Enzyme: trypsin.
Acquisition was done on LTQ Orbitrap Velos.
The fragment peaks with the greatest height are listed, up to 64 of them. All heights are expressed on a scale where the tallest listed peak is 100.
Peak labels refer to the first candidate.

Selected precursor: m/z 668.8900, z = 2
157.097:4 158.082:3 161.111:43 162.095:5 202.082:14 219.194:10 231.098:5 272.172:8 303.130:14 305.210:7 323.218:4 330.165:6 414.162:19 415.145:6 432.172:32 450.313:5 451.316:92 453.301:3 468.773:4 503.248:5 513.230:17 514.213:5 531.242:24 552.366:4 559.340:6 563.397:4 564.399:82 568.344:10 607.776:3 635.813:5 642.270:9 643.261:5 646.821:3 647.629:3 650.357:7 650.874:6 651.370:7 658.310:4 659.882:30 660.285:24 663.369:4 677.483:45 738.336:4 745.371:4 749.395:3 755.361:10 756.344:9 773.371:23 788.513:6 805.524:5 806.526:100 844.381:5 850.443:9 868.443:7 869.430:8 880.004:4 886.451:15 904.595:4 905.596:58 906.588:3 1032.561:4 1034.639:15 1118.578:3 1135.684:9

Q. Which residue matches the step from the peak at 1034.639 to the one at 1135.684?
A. A difference of 101.045 is observed; it matches threonine (T), residue mass 101.048.

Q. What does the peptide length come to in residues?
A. Length: 9 residues.

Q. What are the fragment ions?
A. y1+ +K[iTRAQ8plex] at 451.316 | y2+ +L at 564.399 | y3+ +L at 677.483 | y4+ +E at 806.526 | y5+ +V at 905.596 | y5++ at 453.301 | y6+ +E at 1034.639 | y7+ +T at 1135.684 | y7++ at 568.344 | b2+ +SN at 202.082 | b3+ +T at 303.130 | b4+ +E at 432.172 | b5+ +V at 531.242 | b6+ +E at 660.285 | b7+ +L at 773.371 | b8+ +L at 886.451 | y4-H2O+ at 788.513 | y7-H2O++ at 559.340 | b4-H2O+ at 414.162 | b4-NH3+ at 415.145 | b5-H2O+ at 513.230 | b5-NH3+ at 514.213 | b6-H2O+ at 642.270 | b6-NH3+ at 643.261 | b7-H2O+ at 755.361 | b7-NH3+ at 756.344 | b8-H2O+ at 868.443 | b8-NH3+ at 869.430 | a5+ at 503.248 | a7+ at 745.371 | prec-H2O++ at 659.882 | internal TE at 231.098 | internal TEV at 330.165 | cleaved tag at 305.210

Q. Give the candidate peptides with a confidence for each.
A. SNTEVELLK[iTRAQ8plex]
Match confidence: almost certain

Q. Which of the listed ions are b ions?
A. b2, b3, b4, b5, b6, b7 and b8.

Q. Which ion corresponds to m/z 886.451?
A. m/z 886.451: b8+, the first 8 residues (SNTEVELL), charge 1+.

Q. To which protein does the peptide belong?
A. Annexin (PHATR_44109, B5Y5D4), residues 126 to 134.

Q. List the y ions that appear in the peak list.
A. y1, y2, y3, y4, y5, y6 and y7.